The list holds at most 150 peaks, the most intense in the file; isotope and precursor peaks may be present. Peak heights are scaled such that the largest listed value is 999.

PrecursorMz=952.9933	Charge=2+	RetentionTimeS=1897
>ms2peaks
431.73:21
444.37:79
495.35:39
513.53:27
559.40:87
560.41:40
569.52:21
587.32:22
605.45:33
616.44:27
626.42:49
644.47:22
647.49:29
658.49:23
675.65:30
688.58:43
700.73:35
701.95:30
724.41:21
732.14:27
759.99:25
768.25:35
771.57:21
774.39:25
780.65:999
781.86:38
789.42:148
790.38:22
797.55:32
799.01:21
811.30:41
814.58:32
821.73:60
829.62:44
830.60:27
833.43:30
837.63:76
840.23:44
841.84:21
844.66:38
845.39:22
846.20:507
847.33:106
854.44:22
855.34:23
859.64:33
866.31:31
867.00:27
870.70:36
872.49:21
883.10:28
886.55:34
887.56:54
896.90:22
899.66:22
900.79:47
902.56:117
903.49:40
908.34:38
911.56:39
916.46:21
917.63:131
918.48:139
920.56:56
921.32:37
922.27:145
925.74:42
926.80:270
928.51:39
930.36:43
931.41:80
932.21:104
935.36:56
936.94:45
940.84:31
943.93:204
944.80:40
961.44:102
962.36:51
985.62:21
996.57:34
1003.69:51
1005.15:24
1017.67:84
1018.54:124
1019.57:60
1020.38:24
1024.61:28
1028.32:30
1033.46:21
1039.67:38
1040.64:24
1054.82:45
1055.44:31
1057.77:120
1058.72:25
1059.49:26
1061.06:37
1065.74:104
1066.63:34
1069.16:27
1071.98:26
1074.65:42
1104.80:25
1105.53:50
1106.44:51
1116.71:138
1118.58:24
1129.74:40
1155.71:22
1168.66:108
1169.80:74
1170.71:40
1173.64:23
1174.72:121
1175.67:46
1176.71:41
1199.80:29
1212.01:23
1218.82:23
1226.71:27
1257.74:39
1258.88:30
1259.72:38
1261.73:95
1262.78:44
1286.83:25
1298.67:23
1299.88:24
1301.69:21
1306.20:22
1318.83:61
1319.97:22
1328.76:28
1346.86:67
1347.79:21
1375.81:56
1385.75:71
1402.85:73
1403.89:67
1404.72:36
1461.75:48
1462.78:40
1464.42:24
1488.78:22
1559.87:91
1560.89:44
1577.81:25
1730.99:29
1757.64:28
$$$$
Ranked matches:
1. ITMPSGGPVYITEN(+0.98)GVIR (prob. 99%)
Modified residues: deamidation on N14
Molecular formula: C84H137N21O27S
Precursor error: +0.4 ppm
Matched intensity: 36%
Backbone bonds with an ion: 11 of 17
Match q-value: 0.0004
Protein's organism: Eubacterium limosum
Annotation: 444.37 y4, 559.40 y5, 560.41 y5 iso1, 587.32 b6, 616.44 a7, 626.42 b7-H2O, 780.65 y15++, 789.42 y7, 790.38 y7 iso1, 846.20 y16++, 902.56 y8, 903.49 y8 iso1, 943.93 precursor-H2O++, 985.62 b10-H2O, 1065.74 y9, 1066.63 y9 iso1, 1116.71 b11, 1261.73 y11, 1262.78 y11 iso1, 1301.69 y12-NH3, 1328.76 b13-H2O, 1375.81 y13, 1461.75 b14, 1559.87 y15, 1560.89 y15 iso1, 1730.99 b17

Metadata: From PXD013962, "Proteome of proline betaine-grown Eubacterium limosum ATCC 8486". Taxon: Eubacterium limosum. Conditions of this sample: strain: ATCC 8486; material: cells; medium: defined medium with 50 mM proline betaine; treatment: growth substrate proline betaine. The digesting enzyme was trypsin. Analysis was carried out on Orbitrap Fusion. Fragment m/z values are accurate only to about 0.5.